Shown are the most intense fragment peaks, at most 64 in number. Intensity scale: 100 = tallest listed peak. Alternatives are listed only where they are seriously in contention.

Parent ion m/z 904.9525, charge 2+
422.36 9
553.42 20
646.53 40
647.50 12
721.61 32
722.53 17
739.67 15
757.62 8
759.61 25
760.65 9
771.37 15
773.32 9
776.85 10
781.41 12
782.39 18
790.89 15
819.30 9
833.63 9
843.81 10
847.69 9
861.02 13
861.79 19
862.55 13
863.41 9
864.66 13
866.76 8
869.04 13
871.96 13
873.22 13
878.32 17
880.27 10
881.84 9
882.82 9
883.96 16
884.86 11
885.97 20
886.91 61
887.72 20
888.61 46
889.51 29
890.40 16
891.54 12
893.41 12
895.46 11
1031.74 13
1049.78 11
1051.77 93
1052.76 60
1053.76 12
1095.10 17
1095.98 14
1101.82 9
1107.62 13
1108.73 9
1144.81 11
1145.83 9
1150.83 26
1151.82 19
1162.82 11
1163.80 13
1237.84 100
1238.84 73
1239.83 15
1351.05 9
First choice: EVQTLSVYEINELDR via the M+1 peak [weak]; or EVQTLSVYEIN(deam)ELDR [very weak]
Observed mass: 1807.890 Da (M+1 peak)
Peak identities, taking the likeliest candidate: y5 at 646.53, y6 at 759.61, y7 at 888.61, y8 at 1051.77, y9 at 1150.83, y10 at 1237.84, b7 at 757.62, b9 at 1049.78, b10 at 1162.82, b5-H2O at 553.42, b7-H2O at 739.67, b9-H2O at 1031.74, b10-H2O at 1144.81, y5 isotope at 647.50, y6 isotope at 760.65, y7 isotope at 889.51, y8 isotope at 1052.76, b10-H2O isotope at 1145.83, y9 isotope at 1151.82, y10 isotope at 1238.84

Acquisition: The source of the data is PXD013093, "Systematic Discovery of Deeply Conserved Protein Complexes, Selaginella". Sample source (organism): Selaginella moellendorffii. Peptides were produced with trypsin as the protease. Which instrument? Orbitrap Fusion Lumos. The fragment scans are low resolution (about ±0.5 m/z).